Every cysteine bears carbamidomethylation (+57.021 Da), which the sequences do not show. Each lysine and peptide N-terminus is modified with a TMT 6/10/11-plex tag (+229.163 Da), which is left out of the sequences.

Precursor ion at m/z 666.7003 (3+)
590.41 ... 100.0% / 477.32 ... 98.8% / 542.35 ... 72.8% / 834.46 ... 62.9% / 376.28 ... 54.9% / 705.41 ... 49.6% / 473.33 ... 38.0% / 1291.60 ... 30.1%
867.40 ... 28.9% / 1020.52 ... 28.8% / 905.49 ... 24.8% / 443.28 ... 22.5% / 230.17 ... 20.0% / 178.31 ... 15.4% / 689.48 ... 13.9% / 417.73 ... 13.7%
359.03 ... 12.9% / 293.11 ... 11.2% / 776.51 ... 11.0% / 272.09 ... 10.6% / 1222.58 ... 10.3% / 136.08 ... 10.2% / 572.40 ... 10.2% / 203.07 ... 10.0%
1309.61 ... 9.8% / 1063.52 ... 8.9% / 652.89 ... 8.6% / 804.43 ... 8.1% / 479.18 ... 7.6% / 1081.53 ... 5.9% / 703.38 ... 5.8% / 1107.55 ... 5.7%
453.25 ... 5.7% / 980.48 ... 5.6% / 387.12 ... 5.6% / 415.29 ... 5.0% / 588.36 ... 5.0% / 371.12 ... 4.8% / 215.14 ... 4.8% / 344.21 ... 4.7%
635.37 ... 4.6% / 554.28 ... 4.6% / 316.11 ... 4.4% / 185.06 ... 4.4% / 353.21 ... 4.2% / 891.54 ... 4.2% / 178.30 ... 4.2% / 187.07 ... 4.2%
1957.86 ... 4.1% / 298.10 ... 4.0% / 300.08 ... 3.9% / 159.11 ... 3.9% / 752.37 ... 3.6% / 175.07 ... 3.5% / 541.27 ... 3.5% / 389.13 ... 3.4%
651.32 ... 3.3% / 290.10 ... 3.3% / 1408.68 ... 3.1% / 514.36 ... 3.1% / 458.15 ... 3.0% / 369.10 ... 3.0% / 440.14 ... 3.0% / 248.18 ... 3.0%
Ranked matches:
  NVVYEADSDSVLTK (99%)
Mods: only the fixed ones; Mass error: +3.4 ppm; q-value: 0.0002; Protein: SufE-like protein 1, chloroplastic/mitochondrial (SUFE1, Q84W65); Position in protein: 146-159; Species: Arabidopsis thaliana
Peak identities:
590.41  y3
477.32  y2
542.35  b3
834.46  b5
376.28  y1
705.41  b4
1291.60  b10-H2O
1020.52  b7
905.49  b6
443.28  b2
230.17  tag ion
689.48  y4
293.11  YE internal
776.51  y5
272.09  SDS-H2O internal
1222.58  b9
136.08  Y immonium
572.40  y3-H2O
203.07  DS internal
1309.61  b10
479.18  YEAD internal
1107.55  b8
415.29  a2
215.14  LT internal
344.21  b1
316.11  EAD internal
185.06  DS-H2O internal
891.54  y6
187.07  AD internal
298.10  EAD-H2O internal
175.07  DS-CO internal
389.13  ADSD internal
290.10  SDS internal
1408.68  b11
514.36  a3

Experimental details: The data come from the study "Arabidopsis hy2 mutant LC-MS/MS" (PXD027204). The sample material stems from Arabidopsis thaliana. Recorded for this sample: strain: Col-4; material: seedlings; genotype: wild type; medium: half-strength Murashige and Skoog, 1% sucrose, agar; fraction: 5. Proteins were cut into peptides with trypsin. Run on Orbitrap Fusion Lumos, fragmented with HCD.